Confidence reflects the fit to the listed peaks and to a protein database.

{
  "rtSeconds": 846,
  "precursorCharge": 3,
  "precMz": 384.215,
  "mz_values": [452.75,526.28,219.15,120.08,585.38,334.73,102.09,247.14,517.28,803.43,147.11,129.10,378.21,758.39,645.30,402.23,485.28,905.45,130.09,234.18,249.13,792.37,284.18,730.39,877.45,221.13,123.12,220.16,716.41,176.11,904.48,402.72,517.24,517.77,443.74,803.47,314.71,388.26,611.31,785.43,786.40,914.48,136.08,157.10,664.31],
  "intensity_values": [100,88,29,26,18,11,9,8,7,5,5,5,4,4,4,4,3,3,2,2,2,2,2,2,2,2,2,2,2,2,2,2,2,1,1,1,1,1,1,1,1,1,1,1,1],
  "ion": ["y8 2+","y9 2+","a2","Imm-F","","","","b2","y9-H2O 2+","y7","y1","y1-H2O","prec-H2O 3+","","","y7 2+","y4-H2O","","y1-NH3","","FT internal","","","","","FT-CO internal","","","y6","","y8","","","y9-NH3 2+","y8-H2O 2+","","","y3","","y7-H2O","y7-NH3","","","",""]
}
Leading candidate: VFTSGRDQIK
Chance of being right: 0.99
Mods: none; Cleavages seen: 6 of 9; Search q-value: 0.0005; Species: Cannabis sativa; Order taken from the database: G5-D7, Q8-I9

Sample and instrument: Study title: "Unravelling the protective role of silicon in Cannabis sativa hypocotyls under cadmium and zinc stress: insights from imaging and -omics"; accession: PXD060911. Sample from Cannabis sativa. The sample: material: hypocotyl; treatment: cadmium + silicon. The digest was prepared with trypsin. Spectra were recorded on TripleTOF 6600 using CID fragmentation.